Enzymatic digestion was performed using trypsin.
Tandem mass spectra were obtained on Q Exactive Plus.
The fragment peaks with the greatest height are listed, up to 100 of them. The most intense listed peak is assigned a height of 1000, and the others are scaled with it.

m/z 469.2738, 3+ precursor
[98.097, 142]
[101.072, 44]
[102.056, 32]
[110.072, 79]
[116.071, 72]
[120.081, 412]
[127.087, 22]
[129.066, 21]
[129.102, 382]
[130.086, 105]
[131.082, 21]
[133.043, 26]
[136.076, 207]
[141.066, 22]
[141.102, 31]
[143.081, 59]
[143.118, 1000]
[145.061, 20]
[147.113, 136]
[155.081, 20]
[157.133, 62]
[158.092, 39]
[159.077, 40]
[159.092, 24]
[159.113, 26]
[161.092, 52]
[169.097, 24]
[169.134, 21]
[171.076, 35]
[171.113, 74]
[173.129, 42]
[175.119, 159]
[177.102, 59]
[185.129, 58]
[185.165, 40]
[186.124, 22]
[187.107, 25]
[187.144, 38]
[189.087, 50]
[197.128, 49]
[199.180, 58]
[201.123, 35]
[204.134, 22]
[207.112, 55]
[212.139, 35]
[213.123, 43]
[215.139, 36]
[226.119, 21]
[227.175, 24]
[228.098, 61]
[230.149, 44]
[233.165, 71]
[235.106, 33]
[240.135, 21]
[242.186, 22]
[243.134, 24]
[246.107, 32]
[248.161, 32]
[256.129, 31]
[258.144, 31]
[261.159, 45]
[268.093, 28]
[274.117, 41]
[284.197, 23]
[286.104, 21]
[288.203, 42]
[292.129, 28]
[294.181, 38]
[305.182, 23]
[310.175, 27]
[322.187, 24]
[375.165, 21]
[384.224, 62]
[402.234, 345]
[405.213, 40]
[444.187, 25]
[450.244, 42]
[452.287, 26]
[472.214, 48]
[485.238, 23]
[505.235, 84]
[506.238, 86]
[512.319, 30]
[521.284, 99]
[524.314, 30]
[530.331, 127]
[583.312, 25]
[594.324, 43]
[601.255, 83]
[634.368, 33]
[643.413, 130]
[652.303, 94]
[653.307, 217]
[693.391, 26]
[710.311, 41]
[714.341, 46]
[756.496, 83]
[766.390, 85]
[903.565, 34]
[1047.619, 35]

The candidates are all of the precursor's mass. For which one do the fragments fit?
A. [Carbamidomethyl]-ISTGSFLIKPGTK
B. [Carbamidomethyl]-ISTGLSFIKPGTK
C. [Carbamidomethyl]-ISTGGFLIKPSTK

Answer: A

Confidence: 0.85
Matched peaks: 116.071 y(2)-NH3^2, 120.081 immonium F, 127.087 internal PG-CO, 129.102 y(1)-H2O, 130.086 y(1)-NH3, 131.082 internal TG-CO, 141.066 internal TG-H2O, 143.118 a(1), 145.061 internal GS, 147.113 y(1), 155.081 internal PG, 159.077 internal TG, 161.092 internal ST-CO, 171.076 internal ST-H2O, 171.113 b(1), 189.087 internal ST, 199.180 internal LI-CO, 207.112 internal SF-CO, 227.175 internal LI, 228.098 internal STG-H2O, 230.149 a(2), 233.165 internal FL-CO, 235.106 internal SF, 240.135 b(2)-H2O, 242.186 internal IK, 246.107 internal STG, 248.161 y(2), 256.129 internal PGT, 258.144 b(2), 261.159 internal FL, 274.117 internal GSF-H2O, 292.129 internal GSF, 305.182 y(3), 384.224 y(4)-H2O, 402.234 y(4), 405.213 internal GSFL, 452.287 y(8)^2, 485.238 b(5)-H2O, 512.319 y(5)-H2O, 524.314 y(10)^2, 530.331 y(5), 643.413 y(6), 756.496 y(7), 903.565 y(8), 1047.619 y(10)